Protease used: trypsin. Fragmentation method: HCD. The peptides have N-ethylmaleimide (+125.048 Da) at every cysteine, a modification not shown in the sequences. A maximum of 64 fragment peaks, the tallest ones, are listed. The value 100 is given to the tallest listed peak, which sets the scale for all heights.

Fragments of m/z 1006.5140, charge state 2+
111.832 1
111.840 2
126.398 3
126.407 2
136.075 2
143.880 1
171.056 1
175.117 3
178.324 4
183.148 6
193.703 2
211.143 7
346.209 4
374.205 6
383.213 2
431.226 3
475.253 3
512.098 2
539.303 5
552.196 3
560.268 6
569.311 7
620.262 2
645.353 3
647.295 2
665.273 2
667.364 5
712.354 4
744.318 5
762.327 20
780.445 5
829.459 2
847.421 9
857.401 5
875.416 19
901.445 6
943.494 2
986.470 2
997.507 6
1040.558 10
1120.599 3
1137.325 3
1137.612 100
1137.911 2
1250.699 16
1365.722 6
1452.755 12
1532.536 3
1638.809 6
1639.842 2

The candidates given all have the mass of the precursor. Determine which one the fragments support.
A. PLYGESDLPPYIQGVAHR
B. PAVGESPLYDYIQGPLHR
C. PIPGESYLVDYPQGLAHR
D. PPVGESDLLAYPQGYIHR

A.

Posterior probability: 99%
Peaks accounted for: 1137.61 y10+, 762.33 b7+, 875.42 b8+, 1250.70 y11+, 1452.76 y13+, 1040.56 y9+, 847.42 a8+, 211.14 b2+, 569.31 y10++, 560.27 b5+, 183.15 a2+, 1365.72 y12+, 1638.81 y15+, 374.21 b3+, 997.51 parent-H2O++, 901.45 y16++, 857.40 b8-H2O+, 539.30 y5+, 667.36 y6+, 744.32 b7-H2O+, 780.45 y7+, 346.21 a3+, 175.12 y1+, 431.23 b4+, 1120.60 y10-NH3+, 383.21 y3+, 943.49 y8+, 647.30 b6+, 136.08 Y immonium